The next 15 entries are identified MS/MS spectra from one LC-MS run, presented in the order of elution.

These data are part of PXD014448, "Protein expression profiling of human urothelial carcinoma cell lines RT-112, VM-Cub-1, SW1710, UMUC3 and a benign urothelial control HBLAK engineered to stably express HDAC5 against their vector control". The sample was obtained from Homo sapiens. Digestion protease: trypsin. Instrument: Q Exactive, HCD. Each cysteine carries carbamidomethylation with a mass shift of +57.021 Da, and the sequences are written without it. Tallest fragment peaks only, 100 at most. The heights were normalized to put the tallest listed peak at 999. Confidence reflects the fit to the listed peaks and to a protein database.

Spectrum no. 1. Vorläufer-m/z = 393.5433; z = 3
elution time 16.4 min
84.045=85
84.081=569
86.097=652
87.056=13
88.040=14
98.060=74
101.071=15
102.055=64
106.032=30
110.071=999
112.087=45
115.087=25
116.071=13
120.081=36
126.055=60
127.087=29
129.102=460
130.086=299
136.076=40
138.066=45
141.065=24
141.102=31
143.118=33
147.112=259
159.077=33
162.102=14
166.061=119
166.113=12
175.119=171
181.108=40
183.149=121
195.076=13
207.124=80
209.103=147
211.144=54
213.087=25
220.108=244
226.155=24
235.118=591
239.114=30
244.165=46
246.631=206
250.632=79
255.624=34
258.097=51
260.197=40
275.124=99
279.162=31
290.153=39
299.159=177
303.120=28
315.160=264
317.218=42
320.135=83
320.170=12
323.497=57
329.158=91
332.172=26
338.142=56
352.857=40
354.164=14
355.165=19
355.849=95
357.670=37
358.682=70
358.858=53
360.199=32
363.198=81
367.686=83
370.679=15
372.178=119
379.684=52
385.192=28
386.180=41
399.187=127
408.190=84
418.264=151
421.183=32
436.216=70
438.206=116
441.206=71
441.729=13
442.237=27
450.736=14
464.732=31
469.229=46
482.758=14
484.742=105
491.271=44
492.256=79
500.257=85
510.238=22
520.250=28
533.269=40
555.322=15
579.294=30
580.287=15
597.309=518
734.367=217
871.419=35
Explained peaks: {"y1 +R": 175.119, "y3 +TS": 363.198, "y4 +H": 500.257, "y4++": 250.632, "y5 +P": 597.309, "y5++": 299.159, "y6 +H": 734.367, "y6++": 367.686, "y7 +H": 871.419, "y7++": 436.216, "y8++ +P": 484.742, "y8+++": 323.497, "y9++ +P": 533.269, "y9+++": 355.849, "b2 +IP": 211.144, "y5-H2O": 579.294, "y5-NH3": 580.287, "y5-H2O++": 290.153, "y6-H2O++": 358.682, "a2": 183.149, "internal-PPH": 332.172, "internal-PHH": 372.178, "internal-PPHH": 469.229, "immonium L/I": 86.097, "immonium H": 110.071, "immonium R-NH3": 112.087}
Ranking:
* IPPHHPHTSR 99%

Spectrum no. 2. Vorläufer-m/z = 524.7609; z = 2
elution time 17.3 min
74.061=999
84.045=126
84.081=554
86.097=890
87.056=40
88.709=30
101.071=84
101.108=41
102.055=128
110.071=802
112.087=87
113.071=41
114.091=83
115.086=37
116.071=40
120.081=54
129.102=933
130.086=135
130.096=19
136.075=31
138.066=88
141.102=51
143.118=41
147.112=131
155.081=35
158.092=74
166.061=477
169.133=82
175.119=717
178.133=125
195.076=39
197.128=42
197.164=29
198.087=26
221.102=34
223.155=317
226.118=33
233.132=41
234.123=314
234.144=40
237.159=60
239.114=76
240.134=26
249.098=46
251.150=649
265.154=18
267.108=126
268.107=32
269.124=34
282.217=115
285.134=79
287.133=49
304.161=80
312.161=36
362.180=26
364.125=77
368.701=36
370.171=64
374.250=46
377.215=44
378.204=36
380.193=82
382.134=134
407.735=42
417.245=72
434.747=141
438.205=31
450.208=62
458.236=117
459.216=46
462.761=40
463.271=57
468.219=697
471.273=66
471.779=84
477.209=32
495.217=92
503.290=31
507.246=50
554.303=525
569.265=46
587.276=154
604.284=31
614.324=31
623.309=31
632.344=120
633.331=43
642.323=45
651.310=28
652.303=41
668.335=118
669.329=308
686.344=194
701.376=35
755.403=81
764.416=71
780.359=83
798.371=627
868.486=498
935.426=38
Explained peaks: {"y1 +R": 175.119, "y2 +E": 304.161, "y3 +L": 417.245, "y4 +H": 554.303, "y5 +D": 669.329, "y6 +E": 798.371, "y7 +H": 935.426, "y7++": 468.219, "b2 +LH": 251.150, "b3 +E": 380.193, "b4 +D": 495.217, "y1-NH3": 158.092, "y2-NH3": 287.133, "y5-NH3": 652.303, "y6-H2O": 780.359, "y7-H2O++": 459.216, "b3-H2O": 362.180, "b4-H2O": 477.209, "a2": 223.155, "internal-HE-CO": 239.114, "internal-HE-H2O": 249.098, "internal-HE": 267.108, "internal-HED-H2O": 364.125, "internal-HED": 382.134, "immonium E-H2O": 84.045, "immonium L/I": 86.097, "immonium E": 102.055, "immonium H": 110.071, "immonium R-NH3": 112.087}
Ranking:
* LHEDHLER 99%

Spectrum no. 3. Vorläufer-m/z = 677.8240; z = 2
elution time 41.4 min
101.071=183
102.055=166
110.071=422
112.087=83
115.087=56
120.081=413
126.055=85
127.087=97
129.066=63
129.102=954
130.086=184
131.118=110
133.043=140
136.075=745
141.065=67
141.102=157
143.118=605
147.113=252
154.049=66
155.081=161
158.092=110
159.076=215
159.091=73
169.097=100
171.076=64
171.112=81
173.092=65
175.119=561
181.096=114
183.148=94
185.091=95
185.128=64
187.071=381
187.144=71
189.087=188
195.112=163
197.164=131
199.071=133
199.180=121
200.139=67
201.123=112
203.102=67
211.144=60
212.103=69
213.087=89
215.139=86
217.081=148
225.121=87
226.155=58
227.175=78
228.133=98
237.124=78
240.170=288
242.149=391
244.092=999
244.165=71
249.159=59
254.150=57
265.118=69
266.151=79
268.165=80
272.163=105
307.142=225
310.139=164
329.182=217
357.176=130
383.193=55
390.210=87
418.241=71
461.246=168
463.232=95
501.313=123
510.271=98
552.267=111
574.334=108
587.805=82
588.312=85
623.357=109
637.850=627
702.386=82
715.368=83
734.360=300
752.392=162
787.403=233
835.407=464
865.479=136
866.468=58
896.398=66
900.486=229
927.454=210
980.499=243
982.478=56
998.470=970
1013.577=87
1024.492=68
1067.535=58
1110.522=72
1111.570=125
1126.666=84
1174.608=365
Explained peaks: {"y1 +R": 175.119, "y3 +TN": 390.210, "y4 +A": 461.246, "y5 +I": 574.334, "y6 +C": 734.360, "y7 +T": 835.407, "y8 +Y": 998.470, "b2 +DA": 187.071, "b3 +G": 244.092, "b4 +I": 357.176, "y1-NH3": 158.092, "a2": 159.076, "a4": 329.182, "internal-AGI": 242.149, "immonium R-NH3": 112.087, "immonium C(cam)": 133.043, "immonium Y": 136.075}
Ranking:
* DAGIYTCIATNR 99%

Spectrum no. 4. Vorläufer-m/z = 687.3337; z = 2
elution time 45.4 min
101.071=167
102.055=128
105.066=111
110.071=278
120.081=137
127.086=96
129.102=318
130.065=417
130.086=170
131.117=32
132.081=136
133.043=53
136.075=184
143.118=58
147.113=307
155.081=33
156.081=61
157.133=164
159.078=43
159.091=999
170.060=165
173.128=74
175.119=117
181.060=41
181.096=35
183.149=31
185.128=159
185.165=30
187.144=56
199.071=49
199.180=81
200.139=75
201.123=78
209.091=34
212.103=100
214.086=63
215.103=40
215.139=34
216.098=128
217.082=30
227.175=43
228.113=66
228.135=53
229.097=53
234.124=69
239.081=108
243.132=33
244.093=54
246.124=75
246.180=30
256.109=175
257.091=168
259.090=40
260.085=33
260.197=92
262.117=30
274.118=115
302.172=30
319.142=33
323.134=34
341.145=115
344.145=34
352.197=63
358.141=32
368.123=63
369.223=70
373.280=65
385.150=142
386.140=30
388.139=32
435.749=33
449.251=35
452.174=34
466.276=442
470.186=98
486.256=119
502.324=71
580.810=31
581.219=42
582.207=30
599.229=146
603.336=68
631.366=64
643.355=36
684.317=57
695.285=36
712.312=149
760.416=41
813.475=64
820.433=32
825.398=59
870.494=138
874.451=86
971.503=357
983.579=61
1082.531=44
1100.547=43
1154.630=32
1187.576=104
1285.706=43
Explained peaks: {"y1 +K": 147.113, "y2 +I": 260.197, "y3 +L": 373.280, "y4 +E": 502.324, "y5 +E": 631.366, "y7 +NE": 874.451, "y8 +P": 971.503, "y8++": 486.256, "y9 +E": 1100.547, "y10 +S": 1187.576, "b2 +WS": 274.118, "y1-H2O": 129.102, "y1-NH3": 130.086, "y9-H2O": 1082.531, "b2-H2O": 256.109, "b3-H2O": 385.150, "a2": 246.124, "internal-EPN-H2O": 323.134, "internal-EPN": 341.145, "internal-EPNE": 470.186, "internal-PNEEE": 599.229, "internal-PNEEEL": 712.312, "immonium E": 102.055, "immonium W": 159.091}
Ranking:
* WSEPNEEELIK 99%
Probable second peptide in the scan: LASQGDSISSQLGPIHPPPR (3+), giving y1 175.119, b2 185.128, y3 369.223, y4 466.276, y5 603.336, y7 813.475, y8 870.494, y9 983.579, y12 1285.706

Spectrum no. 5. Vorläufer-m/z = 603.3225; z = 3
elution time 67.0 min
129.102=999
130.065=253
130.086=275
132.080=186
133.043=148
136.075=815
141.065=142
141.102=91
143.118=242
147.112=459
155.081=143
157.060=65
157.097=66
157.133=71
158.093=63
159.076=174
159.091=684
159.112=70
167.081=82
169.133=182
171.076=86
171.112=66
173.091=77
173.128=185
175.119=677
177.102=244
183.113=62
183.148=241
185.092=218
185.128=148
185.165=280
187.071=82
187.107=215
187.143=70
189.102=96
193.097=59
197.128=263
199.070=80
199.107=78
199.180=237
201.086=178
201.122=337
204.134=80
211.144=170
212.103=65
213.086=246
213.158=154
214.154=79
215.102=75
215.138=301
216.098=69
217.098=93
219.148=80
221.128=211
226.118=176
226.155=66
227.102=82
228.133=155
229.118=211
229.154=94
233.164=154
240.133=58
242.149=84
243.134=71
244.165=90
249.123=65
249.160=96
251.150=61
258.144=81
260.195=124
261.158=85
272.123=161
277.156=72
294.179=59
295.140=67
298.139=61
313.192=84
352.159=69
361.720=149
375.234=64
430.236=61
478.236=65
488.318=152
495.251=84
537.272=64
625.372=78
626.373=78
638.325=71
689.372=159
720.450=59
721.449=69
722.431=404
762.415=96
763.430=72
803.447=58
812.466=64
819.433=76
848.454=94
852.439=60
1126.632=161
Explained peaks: {"y1 +R": 175.119, "y3 +SL": 375.234, "y4 +L": 488.318, "y5 +H": 625.372, "y5++": 313.192, "y6 +P": 722.431, "y6++": 361.720, "y10": 1126.632, "y1-NH3": 158.093, "immonium W": 159.091}
Ranking:
* WASSLHGSLFPHLSLR 90%

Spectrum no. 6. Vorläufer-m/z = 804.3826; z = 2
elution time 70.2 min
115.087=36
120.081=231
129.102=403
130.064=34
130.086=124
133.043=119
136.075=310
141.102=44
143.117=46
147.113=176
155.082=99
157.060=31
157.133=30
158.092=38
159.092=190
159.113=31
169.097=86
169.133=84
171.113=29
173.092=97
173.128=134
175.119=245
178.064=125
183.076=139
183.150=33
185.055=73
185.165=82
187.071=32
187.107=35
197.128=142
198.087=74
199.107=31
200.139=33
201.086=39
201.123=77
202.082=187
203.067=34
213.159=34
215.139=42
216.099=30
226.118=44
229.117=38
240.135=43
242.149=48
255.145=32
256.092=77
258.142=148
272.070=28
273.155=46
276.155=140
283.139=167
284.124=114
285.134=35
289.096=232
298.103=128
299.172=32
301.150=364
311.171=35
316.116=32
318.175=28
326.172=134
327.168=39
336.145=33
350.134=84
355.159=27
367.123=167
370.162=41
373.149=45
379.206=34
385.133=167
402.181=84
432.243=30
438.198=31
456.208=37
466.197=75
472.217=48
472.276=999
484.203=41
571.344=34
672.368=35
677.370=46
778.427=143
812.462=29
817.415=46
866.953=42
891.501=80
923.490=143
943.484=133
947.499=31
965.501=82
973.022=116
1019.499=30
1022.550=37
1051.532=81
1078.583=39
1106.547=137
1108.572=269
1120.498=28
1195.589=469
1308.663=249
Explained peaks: {"y1 +K": 147.113, "y2 +E": 276.155, "y4 +PV": 472.276, "y5 +V": 571.344, "y8 +GEW": 943.484, "y9 +Y": 1106.547, "b2 +EA": 201.086, "b3 +D": 316.116, "y1-H2O": 129.102, "y1-NH3": 130.086, "y2-H2O": 258.142, "b2-H2O": 183.076, "b3-H2O": 298.103, "b4-H2O": 385.133, "b5-H2O": 484.203, "a2": 173.092, "internal-PVE": 326.172, "internal-YGE": 350.134, "internal-GEW": 373.149, "internal-GEWV": 472.217, "immonium Y": 136.075, "immonium W": 159.092}
Ranking:
* EADSVYGEWVPVEK 99%

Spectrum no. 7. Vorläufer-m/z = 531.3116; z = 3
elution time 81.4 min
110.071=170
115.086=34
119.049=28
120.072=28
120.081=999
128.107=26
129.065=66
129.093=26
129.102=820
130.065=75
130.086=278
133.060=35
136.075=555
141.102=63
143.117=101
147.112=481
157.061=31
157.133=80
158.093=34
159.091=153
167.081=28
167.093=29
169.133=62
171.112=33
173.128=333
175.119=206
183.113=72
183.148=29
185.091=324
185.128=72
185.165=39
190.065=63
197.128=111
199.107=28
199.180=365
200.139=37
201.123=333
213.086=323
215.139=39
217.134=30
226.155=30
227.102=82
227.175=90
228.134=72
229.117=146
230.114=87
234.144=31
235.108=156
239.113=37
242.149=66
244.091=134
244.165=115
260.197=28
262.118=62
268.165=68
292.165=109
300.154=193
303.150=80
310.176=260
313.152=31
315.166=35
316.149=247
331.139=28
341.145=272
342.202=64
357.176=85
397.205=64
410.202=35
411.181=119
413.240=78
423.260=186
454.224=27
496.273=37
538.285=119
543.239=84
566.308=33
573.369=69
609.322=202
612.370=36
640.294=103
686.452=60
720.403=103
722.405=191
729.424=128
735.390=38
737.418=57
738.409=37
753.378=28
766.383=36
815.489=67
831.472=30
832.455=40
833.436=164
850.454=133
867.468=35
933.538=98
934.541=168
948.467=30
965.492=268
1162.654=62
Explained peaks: {"y1 +K": 147.112, "y2 +P": 244.165, "y6": 720.403, "y7 +F": 867.468, "b2 +AK": 200.139, "b3 +D": 315.166, "b6 +LLA": 612.370, "y1-H2O": 129.102, "y1-NH3": 130.086, "y2-H2O": 226.155, "b2-NH3": 183.113, "immonium F": 120.081}
Ranking:
* AKDLLALFNSFKPK 99%

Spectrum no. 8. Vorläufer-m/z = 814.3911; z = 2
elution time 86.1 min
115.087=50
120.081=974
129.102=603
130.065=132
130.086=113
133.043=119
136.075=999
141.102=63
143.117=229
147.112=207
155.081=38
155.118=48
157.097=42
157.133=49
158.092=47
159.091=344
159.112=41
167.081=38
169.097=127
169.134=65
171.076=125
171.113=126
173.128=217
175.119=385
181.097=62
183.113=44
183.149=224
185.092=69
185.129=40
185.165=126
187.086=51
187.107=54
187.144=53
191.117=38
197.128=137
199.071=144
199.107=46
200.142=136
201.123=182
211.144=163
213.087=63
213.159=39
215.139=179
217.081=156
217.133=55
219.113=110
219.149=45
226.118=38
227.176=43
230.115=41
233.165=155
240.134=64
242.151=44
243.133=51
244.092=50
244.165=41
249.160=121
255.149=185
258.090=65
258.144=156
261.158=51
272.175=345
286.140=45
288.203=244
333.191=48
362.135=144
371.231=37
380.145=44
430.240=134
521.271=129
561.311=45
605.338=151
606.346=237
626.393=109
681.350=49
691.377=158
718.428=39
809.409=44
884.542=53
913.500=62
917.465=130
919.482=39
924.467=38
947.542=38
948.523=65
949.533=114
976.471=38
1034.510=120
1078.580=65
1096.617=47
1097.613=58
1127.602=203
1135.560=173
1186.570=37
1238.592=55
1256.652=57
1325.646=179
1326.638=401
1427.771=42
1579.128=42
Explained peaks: {"y1 +K": 147.112, "y2 +W": 333.191, "y4 +ST": 521.271, "y6 +GI": 691.377, "y8 +DI": 919.482, "y9 +D": 1034.510, "y10 +T": 1135.560, "b2 +ES": 217.081, "b3 +Y": 380.145, "y1-H2O": 129.102, "y1-NH3": 130.086, "b2-H2O": 199.071, "b3-H2O": 362.135, "internal-GIS-H2O": 240.134, "internal-GIS": 258.144, "internal-DIG": 286.140, "internal-IGIS": 371.231, "immonium Y": 136.075, "immonium W": 159.091}
Ranking:
* ESYITDDIGISTWK 90%

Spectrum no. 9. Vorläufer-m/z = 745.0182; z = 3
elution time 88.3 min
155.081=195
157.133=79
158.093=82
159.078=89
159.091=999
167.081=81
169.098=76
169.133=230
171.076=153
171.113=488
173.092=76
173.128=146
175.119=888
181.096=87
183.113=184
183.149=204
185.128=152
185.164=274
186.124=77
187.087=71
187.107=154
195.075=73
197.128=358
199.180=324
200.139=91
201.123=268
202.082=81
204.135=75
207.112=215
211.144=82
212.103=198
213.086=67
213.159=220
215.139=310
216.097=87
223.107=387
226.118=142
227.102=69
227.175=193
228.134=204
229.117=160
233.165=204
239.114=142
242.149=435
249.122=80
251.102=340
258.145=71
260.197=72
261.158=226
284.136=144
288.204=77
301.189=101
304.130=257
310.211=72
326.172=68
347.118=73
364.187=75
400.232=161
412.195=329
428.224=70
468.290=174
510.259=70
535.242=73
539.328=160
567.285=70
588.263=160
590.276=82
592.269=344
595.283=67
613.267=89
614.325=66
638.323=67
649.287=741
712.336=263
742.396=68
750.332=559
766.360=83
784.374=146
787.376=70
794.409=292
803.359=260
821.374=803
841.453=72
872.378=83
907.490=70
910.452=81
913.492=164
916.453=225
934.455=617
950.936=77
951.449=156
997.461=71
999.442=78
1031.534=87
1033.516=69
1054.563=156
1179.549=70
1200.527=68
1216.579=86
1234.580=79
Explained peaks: {"y1 +R": 175.119, "y5": 535.242, "y6 +G": 592.269, "y7 +G": 649.287, "y8 +T": 750.332, "y9 +A": 821.374, "y10 +L": 934.455, "y11 +V": 1033.516, "y13 +SN": 1234.580, "b2 +AV": 171.113, "b3 +A": 242.149, "b4 +W": 428.224, "b5 +C": 588.263, "b8 +PWQ": 999.442, "b10 +SN": 1200.527, "y1-NH3": 158.093, "y9-H2O": 803.359, "y10-H2O": 916.453, "y13-H2O": 1216.579, "y15-NH3++": 766.360, "a4": 400.232, "internal-TGG": 216.097, "internal-PWQ": 412.195, "internal-PWQSN": 613.267, "internal-PWQSNV": 712.336, "immonium W": 159.091}
Ranking:
* AVAWCPWQSNVLATGGGTSDR 99%

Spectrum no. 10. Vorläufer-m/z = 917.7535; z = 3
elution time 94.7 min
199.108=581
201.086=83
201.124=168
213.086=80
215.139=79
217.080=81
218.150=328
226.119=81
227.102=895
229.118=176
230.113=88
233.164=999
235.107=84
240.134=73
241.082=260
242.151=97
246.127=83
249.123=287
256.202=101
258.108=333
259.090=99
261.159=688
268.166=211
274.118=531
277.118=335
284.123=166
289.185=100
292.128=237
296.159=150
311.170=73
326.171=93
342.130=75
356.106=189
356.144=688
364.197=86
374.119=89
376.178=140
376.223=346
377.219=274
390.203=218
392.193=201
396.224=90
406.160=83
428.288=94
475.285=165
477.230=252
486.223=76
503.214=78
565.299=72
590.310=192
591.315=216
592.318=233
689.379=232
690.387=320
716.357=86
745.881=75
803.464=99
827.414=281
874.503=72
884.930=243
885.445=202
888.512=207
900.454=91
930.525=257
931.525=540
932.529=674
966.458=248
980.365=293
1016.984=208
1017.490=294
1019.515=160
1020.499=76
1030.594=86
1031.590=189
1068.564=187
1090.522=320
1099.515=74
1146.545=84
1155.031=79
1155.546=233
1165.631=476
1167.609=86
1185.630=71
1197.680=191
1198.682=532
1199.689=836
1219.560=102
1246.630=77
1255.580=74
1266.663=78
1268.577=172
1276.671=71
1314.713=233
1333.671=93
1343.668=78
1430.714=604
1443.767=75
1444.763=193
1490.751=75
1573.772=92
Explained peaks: {"y2 +AK": 218.150, "y3 +A": 289.185, "y4 +S": 376.223, "y5 +V": 475.285, "y12": 1276.671, "y14 +VD": 1490.751, "y14++": 745.881, "y15++ +Y": 827.414, "y16++ +D": 884.930, "y17++ +Y": 966.458, "y18++ +T": 1016.984, "y19++ +F": 1090.522, "y20++ +E": 1155.031, "y21++ +E": 1219.560, "b2 +TD": 217.080, "y2-NH3": 201.124, "y20-NH3++": 1146.545, "y18++ iso1": 1017.490}
Ranking:
* TDPEEFTYDYVDADRVSCIVSAAK 90%

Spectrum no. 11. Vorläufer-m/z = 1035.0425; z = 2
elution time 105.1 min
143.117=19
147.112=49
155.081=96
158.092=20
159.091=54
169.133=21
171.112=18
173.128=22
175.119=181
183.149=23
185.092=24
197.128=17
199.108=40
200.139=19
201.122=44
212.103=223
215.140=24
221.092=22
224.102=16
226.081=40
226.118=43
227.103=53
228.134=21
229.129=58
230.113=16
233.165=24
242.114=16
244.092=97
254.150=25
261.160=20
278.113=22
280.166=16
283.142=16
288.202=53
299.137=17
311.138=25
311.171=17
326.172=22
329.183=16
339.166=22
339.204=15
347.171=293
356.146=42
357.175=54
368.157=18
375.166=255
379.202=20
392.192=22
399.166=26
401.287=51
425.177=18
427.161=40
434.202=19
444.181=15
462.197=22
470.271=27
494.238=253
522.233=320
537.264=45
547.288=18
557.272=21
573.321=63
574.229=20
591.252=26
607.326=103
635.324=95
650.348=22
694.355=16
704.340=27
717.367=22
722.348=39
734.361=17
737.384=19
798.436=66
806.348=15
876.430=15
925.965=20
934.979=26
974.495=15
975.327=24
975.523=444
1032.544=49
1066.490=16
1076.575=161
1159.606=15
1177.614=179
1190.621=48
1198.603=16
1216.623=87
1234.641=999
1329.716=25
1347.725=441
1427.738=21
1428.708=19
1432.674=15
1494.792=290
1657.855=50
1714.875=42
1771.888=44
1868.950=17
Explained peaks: {"y1 +R": 175.119, "y2 +I": 288.202, "y3 +L": 401.287, "y8": 975.523, "y9 +T": 1076.575, "y10 +T": 1177.614, "y11 +G": 1234.641, "y12 +I": 1347.725, "y13 +F": 1494.792, "y14 +Y": 1657.855, "y15 +G": 1714.875, "y16 +G": 1771.888, "y17 +P": 1868.950, "y17++": 934.979, "b2 +LS": 201.122, "b7": 722.348, "y1-NH3": 158.092, "y10-H2O": 1159.606, "y11-H2O": 1216.623, "y12-H2O": 1329.716, "y17-H2O++": 925.965, "b3-H2O": 280.166, "b6-H2O": 557.272, "b7-H2O": 704.340, "a2": 173.128, "a7": 694.355, "internal-IG-CO": 143.117, "internal-PG": 155.081, "internal-IG": 171.112, "internal-SP": 185.092, "internal-TP": 199.108, "internal-PN": 212.103, "internal-GY": 221.092, "internal-SPG-H2O": 224.102, "internal-FI-CO": 233.165, "internal-SPG": 242.114, "internal-FI": 261.160, "internal-GGY": 278.113, "internal-YF-CO": 283.142, "internal-PNS": 299.137, "internal-YF": 311.138, "internal-GTTP": 357.175, "internal-GYF": 368.157, "internal-PGGY": 375.166, "internal-PGGYF": 522.233}
Ranking:
* LSPGGYFIGTTPNSFELIR 99%

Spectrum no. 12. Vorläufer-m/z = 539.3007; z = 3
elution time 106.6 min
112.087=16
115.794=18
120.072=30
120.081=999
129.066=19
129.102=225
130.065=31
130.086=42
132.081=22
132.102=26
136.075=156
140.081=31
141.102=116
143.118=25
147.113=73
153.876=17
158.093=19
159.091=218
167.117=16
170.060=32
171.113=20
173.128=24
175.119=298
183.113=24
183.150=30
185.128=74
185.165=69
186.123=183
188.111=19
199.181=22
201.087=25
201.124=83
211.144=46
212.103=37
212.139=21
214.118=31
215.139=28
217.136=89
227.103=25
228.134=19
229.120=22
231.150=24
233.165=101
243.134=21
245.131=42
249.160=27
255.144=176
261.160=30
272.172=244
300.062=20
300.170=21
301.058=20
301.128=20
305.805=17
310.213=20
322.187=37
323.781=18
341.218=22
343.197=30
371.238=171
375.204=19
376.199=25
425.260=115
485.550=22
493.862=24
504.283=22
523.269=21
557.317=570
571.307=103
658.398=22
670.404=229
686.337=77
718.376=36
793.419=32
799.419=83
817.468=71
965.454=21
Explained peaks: {"y1 +R": 175.119, "y2 +P": 272.172, "y3 +V": 371.238, "y3++": 186.123, "y4 +W": 557.317, "y5 +L": 670.404, "y6 +F": 817.468, "b2 +DI": 229.120, "b6": 686.337, "b7 +L": 799.419, "y1-NH3": 158.093, "y2-NH3": 255.144, "a2": 201.124, "internal-AE": 201.087, "internal-EL-CO": 215.139, "internal-LF-CO": 233.165, "internal-EL": 243.134, "internal-LF": 261.160, "internal-LW": 300.170, "immonium R-NH3": 112.087, "immonium F": 120.081, "immonium W": 159.091}
Ranking:
* DIKAEELFLWVPR 99%

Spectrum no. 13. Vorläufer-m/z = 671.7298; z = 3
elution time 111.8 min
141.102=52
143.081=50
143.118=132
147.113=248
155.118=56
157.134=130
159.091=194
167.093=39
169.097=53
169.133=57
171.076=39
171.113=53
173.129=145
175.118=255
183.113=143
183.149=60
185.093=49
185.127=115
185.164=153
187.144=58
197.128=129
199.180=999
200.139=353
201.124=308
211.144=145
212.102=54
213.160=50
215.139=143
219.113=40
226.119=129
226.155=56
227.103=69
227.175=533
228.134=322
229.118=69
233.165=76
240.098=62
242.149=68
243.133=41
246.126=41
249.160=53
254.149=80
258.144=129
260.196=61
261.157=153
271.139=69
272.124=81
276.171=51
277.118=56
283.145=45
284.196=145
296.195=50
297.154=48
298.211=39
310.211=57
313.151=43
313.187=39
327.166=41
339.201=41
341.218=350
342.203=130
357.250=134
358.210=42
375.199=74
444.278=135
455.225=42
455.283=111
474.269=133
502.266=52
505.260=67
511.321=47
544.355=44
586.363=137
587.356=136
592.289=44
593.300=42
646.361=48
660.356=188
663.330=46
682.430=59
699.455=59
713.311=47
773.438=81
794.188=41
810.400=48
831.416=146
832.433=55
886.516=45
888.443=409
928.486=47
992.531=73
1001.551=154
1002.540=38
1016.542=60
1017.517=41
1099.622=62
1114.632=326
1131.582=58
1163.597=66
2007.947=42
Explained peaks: {"y1 +K": 147.113, "y4 +TQE": 505.260, "y5 +S": 592.289, "y6 +A": 663.330, "y8 +PA": 831.416, "y9 +G": 888.443, "y10 +K": 1016.542, "y11 +F": 1163.597, "b2 +LL": 227.175, "b3 +N": 341.218, "y2-H2O": 258.144, "a2": 199.180, "internal-GPA": 226.119, "internal-ILG": 284.196, "internal-GPAA": 297.154, "internal-PAAS": 327.166}
Ranking:
* LLNILGLIFKGPAASTQEK 99%

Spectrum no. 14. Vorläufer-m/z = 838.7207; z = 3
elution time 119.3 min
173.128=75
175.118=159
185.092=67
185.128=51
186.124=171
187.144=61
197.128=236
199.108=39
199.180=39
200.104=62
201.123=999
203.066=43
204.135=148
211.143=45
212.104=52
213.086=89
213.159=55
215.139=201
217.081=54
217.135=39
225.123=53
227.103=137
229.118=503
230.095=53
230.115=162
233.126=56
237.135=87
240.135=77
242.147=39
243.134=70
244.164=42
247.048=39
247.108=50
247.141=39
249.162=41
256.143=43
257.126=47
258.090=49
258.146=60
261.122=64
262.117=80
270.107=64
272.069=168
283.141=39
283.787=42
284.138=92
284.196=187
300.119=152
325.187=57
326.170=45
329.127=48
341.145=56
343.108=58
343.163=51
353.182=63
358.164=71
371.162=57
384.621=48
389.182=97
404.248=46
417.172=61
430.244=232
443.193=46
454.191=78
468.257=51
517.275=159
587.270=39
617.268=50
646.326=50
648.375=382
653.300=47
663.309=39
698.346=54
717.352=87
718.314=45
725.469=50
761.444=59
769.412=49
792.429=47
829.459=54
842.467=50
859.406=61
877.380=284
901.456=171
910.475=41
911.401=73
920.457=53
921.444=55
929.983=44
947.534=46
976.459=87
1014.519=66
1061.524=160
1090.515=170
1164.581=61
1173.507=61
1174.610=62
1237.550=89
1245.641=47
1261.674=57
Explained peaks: {"y3 +PWK": 430.244, "y4 +S": 517.275, "y5 +E": 646.326, "y6 +A": 717.352, "y7 +C": 877.380, "y8 +V": 976.459, "y9 +N": 1090.515, "y10 +F": 1237.550, "b2 +DL": 229.118, "b3 +E": 358.164, "y16-H2O++": 920.457, "a2": 201.123, "internal-PSD": 300.119}
Ranking:
* DLEPSDATYTALFNVCAESPWK 90%

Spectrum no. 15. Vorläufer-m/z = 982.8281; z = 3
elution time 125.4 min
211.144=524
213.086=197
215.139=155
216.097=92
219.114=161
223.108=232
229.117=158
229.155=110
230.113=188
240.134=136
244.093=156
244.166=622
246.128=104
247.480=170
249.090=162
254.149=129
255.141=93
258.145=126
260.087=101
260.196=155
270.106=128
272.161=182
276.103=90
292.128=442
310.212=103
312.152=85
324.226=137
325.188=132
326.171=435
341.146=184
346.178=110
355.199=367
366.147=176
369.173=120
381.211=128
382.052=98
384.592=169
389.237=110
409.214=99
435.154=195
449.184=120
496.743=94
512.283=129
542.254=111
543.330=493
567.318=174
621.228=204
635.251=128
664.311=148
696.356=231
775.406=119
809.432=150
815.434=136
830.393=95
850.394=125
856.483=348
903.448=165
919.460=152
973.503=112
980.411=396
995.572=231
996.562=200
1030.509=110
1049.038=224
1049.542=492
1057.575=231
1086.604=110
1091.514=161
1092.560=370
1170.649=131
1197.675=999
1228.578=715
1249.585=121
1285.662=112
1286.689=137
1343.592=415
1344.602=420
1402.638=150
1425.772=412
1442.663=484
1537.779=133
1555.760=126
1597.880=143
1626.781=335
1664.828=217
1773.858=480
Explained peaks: {"y3 +SFR": 409.214, "y7": 919.460, "y9 +GD": 1091.514, "y10 +H": 1228.578, "y11 +D": 1343.592, "y12 +V": 1442.663, "y13 +L": 1555.760, "y14 +A": 1626.781, "y15 +F": 1773.858, "y18++ +PLI": 1049.038, "b8": 850.394, "b3-H2O": 346.178, "y18++ iso1": 1049.542, "y11 iso1": 1344.602}
Ranking:
* LSYQSGDVPLIFALVDHGDISFYSFR 90%